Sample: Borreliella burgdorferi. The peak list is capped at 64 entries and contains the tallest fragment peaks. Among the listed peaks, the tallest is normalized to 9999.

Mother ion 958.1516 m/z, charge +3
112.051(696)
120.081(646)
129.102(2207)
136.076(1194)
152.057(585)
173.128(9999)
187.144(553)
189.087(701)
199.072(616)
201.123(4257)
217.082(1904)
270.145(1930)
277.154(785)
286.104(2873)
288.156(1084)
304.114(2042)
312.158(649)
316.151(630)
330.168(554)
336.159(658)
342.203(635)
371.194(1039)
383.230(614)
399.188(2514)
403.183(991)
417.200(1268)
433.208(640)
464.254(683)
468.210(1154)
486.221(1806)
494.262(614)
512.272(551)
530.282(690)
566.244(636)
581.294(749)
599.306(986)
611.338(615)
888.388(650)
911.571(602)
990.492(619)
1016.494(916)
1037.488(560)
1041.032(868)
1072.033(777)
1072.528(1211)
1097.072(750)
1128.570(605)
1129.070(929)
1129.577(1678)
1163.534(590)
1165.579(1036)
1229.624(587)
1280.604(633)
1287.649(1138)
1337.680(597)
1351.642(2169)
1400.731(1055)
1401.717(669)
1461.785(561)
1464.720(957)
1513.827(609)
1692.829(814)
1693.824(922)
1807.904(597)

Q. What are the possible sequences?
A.
1) SISESILYSSIDLLADKLEESDKM[+15.9949]AV	99%

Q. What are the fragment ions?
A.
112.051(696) unassigned
120.081(646) unassigned
129.102(2207) unassigned
136.076(1194) imm Y
152.057(585) unassigned
173.128(9999) a_2
187.144(553) unassigned
189.087(701) int SE-CO
199.072(616) int SE-H2O
201.123(4257) b_2
217.082(1904) int SE
270.145(1930) b_3-H2O
277.154(785) int LY
286.104(2873) int SES-H2O
288.156(1084) b_3
304.114(2042) int SES
312.158(649) int ISE-H2O
316.151(630) int SID
330.168(554) int ISE
336.159(658) y_3
342.203(635) int IDL
371.194(1039) unassigned
383.230(614) unassigned
399.188(2514) b_4-H2O
403.183(991) int SSID
417.200(1268) b_4
433.208(640) unassigned
464.254(683) y_4
468.210(1154) unassigned
486.221(1806) b_5-H2O
494.262(614) unassigned
512.272(551) unassigned
530.282(690) unassigned
566.244(636) unassigned
581.294(749) unassigned
599.306(986) b_6-H2O
611.338(615) unassigned
888.388(650) unassigned
911.571(602) unassigned
990.492(619) y_18^2
1016.494(916) unassigned
1037.488(560) y_9
1041.032(868) unassigned
1072.033(777) y_19^2
1072.528(1211) y_19^2 iso1
1097.072(750) unassigned
1128.570(605) y_20^2
1129.070(929) y_20^2 iso1
1129.577(1678) y_20^2 iso2
1163.534(590) unassigned
1165.579(1036) y_10
1229.624(587) unassigned
1280.604(633) y_11
1287.649(1138) y_12-CH4SO
1337.680(597) unassigned
1351.642(2169) y_12
1400.731(1055) y_13-CH4SO
1401.717(669) y_13-CH4SO iso1
1461.785(561) unassigned
1464.720(957) y_13
1513.827(609) y_14-CH4SO
1692.829(814) y_15
1693.824(922) y_15 iso1
1807.904(597) unassigned

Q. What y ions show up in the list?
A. y3, y4, y9, y10, y11, y12, y13, y15, y18, y19 and y20.

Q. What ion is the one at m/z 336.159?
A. m/z 336.159 = y_3; the last 3 residues (MAV), charge 1+.

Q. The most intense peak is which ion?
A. m/z 173.128 is assigned as a_2, that is, the first 2 residues (SI), charge 1+, minus CO.

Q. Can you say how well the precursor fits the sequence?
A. Theoretical m/z 958.1510; mass error +0.7 ppm.